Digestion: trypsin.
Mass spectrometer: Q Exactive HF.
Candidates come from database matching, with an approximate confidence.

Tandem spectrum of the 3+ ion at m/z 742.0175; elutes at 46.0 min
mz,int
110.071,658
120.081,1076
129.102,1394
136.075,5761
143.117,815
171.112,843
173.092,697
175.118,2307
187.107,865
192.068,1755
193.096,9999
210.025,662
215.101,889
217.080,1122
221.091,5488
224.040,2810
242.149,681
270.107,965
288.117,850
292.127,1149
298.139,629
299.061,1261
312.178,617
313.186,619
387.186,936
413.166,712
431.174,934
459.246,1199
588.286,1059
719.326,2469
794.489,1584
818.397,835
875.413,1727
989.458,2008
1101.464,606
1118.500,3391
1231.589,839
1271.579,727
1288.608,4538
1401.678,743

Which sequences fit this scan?
GYATDVDTIGIENGVMEFHR
ID confidence: 99%

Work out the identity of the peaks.
193.096 a2, 136.075 immonium Y, 221.091 b2, 1288.608 y11, 1118.500 y9, 719.326 y5, 175.118 y1, 989.458 y8, 875.413 y7, 459.246 y3, 292.127 b3, 217.080 int. TD, 120.081 immonium F, 588.286 y4, 270.107 int. ATD-H2O, 387.186 int. ATDV, 431.174 int. TDVD, 215.101 int. DV, 187.107 int. DV-CO, 288.117 int. ATD, 171.112 int. IG, 1231.589 y10, 818.397 y6, 143.117 int. IG-CO, 1401.678 y12, 1271.579 y11-NH3, 173.092 int. AT, 110.071 immonium H, 312.178 y2, 1101.464 y9-NH3

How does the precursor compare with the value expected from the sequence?
Expected m/z 742.0162; deviation +1.8 ppm.

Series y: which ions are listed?
y1, y2, y3, y4, y5, y6, y7, y8, y9, y10, y11 and y12.

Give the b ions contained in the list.
b2 and b3.

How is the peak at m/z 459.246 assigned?
m/z 459.246 = y3; the last 3 residues (FHR), charge 1+.